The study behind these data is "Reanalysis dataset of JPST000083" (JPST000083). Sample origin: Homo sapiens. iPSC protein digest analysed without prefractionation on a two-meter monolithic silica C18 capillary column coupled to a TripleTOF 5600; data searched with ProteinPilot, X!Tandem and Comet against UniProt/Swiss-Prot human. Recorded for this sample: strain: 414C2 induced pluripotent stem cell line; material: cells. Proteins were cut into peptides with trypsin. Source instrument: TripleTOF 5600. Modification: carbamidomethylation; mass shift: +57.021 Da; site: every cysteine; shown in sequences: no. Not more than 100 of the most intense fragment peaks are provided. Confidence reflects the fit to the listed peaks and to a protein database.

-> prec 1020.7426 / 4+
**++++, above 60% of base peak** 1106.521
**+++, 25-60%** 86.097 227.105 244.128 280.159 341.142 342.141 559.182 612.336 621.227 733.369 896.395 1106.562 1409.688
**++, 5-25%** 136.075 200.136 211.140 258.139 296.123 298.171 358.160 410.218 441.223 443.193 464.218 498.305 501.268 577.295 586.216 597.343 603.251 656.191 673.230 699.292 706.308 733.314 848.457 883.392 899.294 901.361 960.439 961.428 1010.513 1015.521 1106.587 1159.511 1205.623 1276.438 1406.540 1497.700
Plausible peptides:
#1 CGDPENPECFSLLNITIPISLSNVGFVPLYGGDQTQK, 60%
Precursor neutral mass: 4078.941 Da
Annotation: 86.097 -> Imm-L/I, 136.075 -> Imm-Y, 244.128 -> y4-17^2, 559.182 -> b5, 612.336 -> PISLSN internal, 656.191 -> b6-17, 673.230 -> b6, 896.395 -> y8, 1106.562 -> y10, 1205.623 -> y11, 1276.438 -> b11-17, 1406.540 -> b12, 1409.688 -> y13